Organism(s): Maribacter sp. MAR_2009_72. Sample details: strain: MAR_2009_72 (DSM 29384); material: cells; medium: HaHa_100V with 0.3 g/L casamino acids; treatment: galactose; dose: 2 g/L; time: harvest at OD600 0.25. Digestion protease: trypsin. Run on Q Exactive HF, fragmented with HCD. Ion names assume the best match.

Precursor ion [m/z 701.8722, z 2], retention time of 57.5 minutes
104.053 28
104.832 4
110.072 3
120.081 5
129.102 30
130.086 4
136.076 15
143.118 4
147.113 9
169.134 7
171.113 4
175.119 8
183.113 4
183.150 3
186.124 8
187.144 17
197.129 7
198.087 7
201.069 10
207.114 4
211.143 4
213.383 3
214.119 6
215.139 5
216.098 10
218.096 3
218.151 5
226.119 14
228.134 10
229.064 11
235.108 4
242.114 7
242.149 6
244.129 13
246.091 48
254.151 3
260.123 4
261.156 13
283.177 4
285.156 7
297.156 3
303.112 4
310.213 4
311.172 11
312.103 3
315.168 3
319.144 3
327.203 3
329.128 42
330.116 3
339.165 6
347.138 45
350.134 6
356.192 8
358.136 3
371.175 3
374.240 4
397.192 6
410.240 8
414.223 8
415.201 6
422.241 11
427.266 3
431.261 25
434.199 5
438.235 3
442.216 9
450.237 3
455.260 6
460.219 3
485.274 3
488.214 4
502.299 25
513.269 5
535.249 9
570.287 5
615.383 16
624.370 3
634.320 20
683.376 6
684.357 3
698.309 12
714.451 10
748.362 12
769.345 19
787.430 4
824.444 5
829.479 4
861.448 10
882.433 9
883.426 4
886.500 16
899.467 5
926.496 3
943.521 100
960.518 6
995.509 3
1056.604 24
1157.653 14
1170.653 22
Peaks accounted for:
m/z 147.113: y1 +K
m/z 261.156: y2 +N
m/z 374.240: y3 +L
m/z 431.261: y4 +G
m/z 502.299: y5 +A
m/z 615.383: y6 +L
m/z 714.451: y7 +V
m/z 829.479: y8 +D
m/z 886.500: y9 +G
m/z 943.521: y10 +G
m/z 1056.604: y11 +I
m/z 1157.653: y12 +T
m/z 246.091: b2 +MN
m/z 347.138: b3 +T
m/z 460.219: b4 +I
m/z 129.102: y1-H2O
m/z 130.086: y1-NH3
m/z 244.129: y2-NH3
m/z 485.274: y5-NH3
m/z 926.496: y10-NH3
m/z 229.064: b2-NH3
m/z 329.128: b3-H2O
m/z 330.116: b3-NH3
m/z 442.216: b4-H2O
m/z 218.096: a2
m/z 319.144: a3
m/z 143.118: internal IG-CO
m/z 171.113: internal IG
m/z 187.144: internal TI-CO
m/z 197.129: internal TI-H2O
m/z 198.087: internal NT-H2O
m/z 215.139: internal TI
m/z 216.098: internal NT
m/z 228.134: internal LN
m/z 242.149: internal LAG
m/z 285.156: internal GLN
m/z 356.192: internal AGLN
m/z 104.053: immonium M
Sequence: MNTIGGDVLAGLNK (prob. 99%)
PTMs: none; Molecular formula: C59H103N17O20S; Theoretical neutral mass: 1401.7286 Da; Explained intensity: 60%; Bonds covered: 12 of 13; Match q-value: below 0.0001; Observed mass: 1401.730 Da
Likely co-fragmented peptide: SATIGSYANQDLIAYTSGDR (3+, m/z 701.67): y1 175.119, b3 260.123, y4 434.199, y5 535.249, y6 698.309, y7 769.345, y8 882.433, y9 995.509